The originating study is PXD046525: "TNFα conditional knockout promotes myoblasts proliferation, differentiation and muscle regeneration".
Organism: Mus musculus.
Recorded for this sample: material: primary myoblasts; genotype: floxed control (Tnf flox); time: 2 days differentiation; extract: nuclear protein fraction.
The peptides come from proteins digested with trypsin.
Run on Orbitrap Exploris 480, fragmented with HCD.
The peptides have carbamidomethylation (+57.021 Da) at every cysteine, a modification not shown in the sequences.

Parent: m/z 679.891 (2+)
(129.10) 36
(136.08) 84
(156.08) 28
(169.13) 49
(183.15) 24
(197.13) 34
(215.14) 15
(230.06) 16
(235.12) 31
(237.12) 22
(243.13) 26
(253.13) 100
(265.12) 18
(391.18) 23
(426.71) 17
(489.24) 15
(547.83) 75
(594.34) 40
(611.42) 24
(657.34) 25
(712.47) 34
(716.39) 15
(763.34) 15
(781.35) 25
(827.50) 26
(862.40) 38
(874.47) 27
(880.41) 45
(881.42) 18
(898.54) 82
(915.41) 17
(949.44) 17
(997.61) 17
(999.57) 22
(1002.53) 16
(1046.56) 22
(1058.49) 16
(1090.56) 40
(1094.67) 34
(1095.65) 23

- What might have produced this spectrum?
  YTPVADTPILIR
ID confidence: 99%
Other possibilities: nothing close

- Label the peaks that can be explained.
  imm. Y: 136.08
a2: 237.12
b2: 265.12
y10 2+: 547.83
y5: 611.42
y6: 712.47
y7: 827.50
y8: 898.54
y9: 997.61
y10: 1094.67

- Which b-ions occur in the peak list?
  b2.

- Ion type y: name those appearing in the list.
  y5, y6, y7, y8, y9 and y10.